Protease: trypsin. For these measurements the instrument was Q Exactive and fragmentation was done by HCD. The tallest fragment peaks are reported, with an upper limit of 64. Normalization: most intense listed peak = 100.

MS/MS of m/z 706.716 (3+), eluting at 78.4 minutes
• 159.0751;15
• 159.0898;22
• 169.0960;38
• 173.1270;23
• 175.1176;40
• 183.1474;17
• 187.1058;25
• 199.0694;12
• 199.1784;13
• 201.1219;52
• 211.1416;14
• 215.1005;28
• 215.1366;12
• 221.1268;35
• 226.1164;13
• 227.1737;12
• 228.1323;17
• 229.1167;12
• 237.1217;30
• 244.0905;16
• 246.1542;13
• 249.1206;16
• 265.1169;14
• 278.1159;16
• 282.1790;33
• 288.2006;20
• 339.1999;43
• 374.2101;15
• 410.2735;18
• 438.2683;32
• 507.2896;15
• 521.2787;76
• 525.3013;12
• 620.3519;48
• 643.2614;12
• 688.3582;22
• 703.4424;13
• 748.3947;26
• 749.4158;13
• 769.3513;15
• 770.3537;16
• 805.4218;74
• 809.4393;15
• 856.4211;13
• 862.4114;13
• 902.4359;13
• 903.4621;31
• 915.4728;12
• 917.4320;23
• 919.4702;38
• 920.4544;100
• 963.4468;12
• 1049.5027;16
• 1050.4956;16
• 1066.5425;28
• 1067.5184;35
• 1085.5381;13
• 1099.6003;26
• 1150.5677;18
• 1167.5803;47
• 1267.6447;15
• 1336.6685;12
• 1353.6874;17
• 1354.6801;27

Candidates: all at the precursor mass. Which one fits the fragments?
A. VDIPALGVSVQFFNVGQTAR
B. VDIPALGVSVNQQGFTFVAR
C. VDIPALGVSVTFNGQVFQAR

It is C, VDIPALGVSVTFNGQVFQAR. Count of matched b and y ions: 5 for A, 5 for B and 11 for C.

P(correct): 99%
Assignments: 175.1176 y1, 187.1058 a2, 215.1005 b2, 246.1542 y2, 282.1790 int. IPA, 339.1999 int. PALG, 374.2101 y3, 438.2683 int. PALGV, 521.2787 y4, 525.3013 int. PALGVS, 620.3519 y5, 748.3947 y6, 805.4218 y7, 902.4359 y8-NH3, 919.4702 y8, 1049.5027 y9-NH3, 1066.5425 y9, 1150.5677 y10-NH3, 1167.5803 y10, 1336.6685 y12-NH3, 1353.6874 y12, 1354.6801 y12 isotope